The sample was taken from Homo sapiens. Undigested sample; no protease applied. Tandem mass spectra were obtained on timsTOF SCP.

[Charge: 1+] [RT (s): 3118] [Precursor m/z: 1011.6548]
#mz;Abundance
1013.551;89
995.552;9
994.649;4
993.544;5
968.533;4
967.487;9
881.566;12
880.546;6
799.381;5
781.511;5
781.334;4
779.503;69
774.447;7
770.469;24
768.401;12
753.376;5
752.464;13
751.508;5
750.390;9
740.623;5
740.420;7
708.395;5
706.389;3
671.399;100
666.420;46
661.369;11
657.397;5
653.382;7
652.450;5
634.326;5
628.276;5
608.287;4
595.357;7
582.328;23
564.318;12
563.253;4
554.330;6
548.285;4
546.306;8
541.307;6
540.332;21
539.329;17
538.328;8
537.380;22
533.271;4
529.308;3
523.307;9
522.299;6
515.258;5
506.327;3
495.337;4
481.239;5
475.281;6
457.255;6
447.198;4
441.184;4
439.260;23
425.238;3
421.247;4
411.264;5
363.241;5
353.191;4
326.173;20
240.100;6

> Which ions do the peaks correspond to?
y6 = 671.399, b7 = 779.503, b6 = 666.420, y7 = 770.469, int PVEI = 439.260, b5 = 537.380, int PVE = 326.173, y7-H2O = 752.464, y6-H2O = 653.382, y4 = 475.281, b8 = 880.546, a7 = 751.508, int VPVE = 425.238

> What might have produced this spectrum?
KIVPVEITI
Est. probability: 99%
Alternative assignments: -

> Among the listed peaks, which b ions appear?
b5, b6, b7 and b8.

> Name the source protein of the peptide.
UMP-CMP kinase (CMPK1, P30085), residues 61 to 69.

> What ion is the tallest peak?
The peak at m/z 671.399 comes from y6, that is, the last 6 residues (PVEITI), charge 1+.

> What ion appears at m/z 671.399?
For m/z 671.399, the assignment is y6: the last 6 residues (PVEITI), charge 1+.